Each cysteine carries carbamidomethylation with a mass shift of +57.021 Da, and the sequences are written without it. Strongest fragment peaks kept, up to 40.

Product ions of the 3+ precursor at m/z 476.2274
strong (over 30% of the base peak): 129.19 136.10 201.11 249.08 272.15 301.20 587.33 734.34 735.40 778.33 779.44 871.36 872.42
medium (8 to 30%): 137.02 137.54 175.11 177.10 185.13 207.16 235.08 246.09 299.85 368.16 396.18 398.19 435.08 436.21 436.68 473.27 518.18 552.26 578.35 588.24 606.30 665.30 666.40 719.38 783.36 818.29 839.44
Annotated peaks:
175.11 y1 +R
473.27 y4 +ANI
587.33 y5 +N
734.34 y6 +F
368.16 y6^2+
871.36 y7 +H
436.21 y7^2+
518.18 y8^2+ +Y
177.10 a2
136.10 Imm-Y
Assignment: FGGMYHFNANIR
Assignment confidence: 99%
Modified residues: none; Elemental formula: C65H91N19O16S; Bonds covered: 6 of 11; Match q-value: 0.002; From protein: DUF2808 domain-containing protein (Tery_4706, Q10VQ5); Protein positions: 180-191; Taxon: Trichodesmium erythraeum; Neutral mass: 1425.660 Da; Order not fixed by the main ion series: F1-M4, A9-I11

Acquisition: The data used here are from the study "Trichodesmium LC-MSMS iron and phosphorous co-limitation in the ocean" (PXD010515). This one is from Trichodesmium erythraeum IMS101. Conditions of this sample: strain: IMS101. Digestion protease: trypsin. These spectra were measured on Orbitrap Fusion. Fragment m/z values are accurate only to about 0.5.